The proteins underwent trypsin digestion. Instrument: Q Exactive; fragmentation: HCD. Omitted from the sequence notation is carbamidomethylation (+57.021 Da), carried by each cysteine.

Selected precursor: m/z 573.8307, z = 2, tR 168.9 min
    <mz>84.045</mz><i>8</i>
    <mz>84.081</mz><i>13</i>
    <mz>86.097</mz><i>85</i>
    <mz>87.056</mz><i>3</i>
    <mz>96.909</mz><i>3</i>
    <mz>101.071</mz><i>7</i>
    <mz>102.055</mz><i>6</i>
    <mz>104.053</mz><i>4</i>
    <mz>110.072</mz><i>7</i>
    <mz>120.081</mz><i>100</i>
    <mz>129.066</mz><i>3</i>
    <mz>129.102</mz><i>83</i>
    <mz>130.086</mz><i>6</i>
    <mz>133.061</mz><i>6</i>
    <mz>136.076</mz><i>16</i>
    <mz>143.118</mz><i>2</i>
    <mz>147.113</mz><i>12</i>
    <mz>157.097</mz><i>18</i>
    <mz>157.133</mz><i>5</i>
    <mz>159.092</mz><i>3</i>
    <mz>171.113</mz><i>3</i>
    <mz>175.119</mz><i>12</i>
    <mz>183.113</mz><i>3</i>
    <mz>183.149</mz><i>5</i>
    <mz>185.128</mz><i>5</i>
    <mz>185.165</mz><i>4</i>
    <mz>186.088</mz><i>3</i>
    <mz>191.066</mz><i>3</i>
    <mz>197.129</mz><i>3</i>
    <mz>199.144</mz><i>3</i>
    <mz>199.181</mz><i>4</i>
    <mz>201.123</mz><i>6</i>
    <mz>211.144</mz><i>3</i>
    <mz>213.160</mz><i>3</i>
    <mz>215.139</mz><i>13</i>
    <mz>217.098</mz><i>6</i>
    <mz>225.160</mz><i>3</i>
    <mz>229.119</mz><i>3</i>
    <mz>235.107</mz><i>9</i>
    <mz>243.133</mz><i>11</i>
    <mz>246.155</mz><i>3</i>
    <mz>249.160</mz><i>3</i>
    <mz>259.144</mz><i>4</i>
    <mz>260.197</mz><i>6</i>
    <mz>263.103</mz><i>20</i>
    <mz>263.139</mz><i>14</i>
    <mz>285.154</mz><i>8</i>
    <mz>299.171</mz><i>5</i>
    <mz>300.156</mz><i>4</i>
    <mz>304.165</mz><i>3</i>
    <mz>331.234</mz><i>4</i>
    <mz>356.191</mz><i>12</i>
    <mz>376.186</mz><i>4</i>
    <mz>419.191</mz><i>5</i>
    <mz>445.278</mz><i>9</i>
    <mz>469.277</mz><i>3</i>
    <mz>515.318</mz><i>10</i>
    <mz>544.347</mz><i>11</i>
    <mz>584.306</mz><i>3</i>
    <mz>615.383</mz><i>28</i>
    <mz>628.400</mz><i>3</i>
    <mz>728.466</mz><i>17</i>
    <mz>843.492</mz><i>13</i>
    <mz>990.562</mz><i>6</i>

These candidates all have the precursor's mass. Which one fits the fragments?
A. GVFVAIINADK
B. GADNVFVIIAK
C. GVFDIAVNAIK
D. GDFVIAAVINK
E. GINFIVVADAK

(C)
Matched b and y ions: 5 for A, 3 for B, 12 for C, 5 for D and 3 for E.

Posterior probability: 0.99
Assigned peaks: [(84.081, "immonium K-NH3"), (86.097, "immonium L/I"), (87.056, "immonium N"), (120.081, "immonium F"), (129.102, "a2"), (130.086, "y1-NH3"), (143.118, "internal-AV-CO"), (147.113, "y1"), (157.097, "b2"), (157.133, "internal-IA-CO"), (171.113, "internal-AV"), (185.128, "internal-IA"), (186.088, "internal-NA"), (201.123, "internal-DI-CO"), (229.119, "internal-DI"), (235.107, "internal-FD-CO"), (260.197, "y2"), (263.103, "internal-FD"), (285.154, "internal-AVN"), (299.171, "internal-NAI"), (300.156, "internal-DIA"), (304.165, "b3"), (331.234, "y3"), (356.191, "internal-AVNA"), (376.186, "internal-FDI"), (419.191, "b4"), (445.278, "y4"), (544.347, "y5"), (615.383, "y6"), (728.466, "y7"), (843.492, "y8"), (990.562, "y9")]